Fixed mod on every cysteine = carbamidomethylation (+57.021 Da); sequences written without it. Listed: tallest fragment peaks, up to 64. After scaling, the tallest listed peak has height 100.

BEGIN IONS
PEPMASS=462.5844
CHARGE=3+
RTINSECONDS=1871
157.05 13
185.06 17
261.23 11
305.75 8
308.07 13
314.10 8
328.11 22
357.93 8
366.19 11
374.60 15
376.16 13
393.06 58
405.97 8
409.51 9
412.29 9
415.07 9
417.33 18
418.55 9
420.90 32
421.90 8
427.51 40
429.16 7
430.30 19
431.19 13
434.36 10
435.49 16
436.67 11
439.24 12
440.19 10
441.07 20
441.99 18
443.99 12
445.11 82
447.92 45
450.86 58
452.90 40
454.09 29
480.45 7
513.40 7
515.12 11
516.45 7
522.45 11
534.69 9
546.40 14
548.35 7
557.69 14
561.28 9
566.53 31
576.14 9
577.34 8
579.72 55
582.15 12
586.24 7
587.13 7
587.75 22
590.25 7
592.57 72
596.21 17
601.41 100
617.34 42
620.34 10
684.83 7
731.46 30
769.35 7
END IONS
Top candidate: ALGTNPTNAEVK(+43.01)K - 0.85
Modifications: carbamylation on K12; Monoisotopic mass: 1384.7310 Da; Mass error: +0.2 ppm; Cleavages seen: 7 of 12; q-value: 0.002; From protein: Myosin light chain 1/3, skeletal muscle isoform (Myl1, P05977); Organism: Mus musculus; Order taken from the database: A1-L2, G3-T4, N5-T7, V11-K12
Fragment matches:
ion	m/z
y6++	366.19
y3	417.33
b9++	420.90
b5-H2O or y12+++	439.24
y9-H2O++	513.40
y9++	522.45
y4	546.40
y11++	601.41
y5	617.34
b12++	620.34
y6	731.46
b8	769.35

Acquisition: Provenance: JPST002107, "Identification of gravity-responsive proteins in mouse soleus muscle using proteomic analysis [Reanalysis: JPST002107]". The sample was taken from Mus musculus. The sample: strain: C57BL/6J; material: soleus muscle; treatment: hypergravity. The protein sample was treated with trypsin for digestion. The instrument in this experiment was LTQ Orbitrap Elite. Fragment m/z values are accurate only to about 0.5.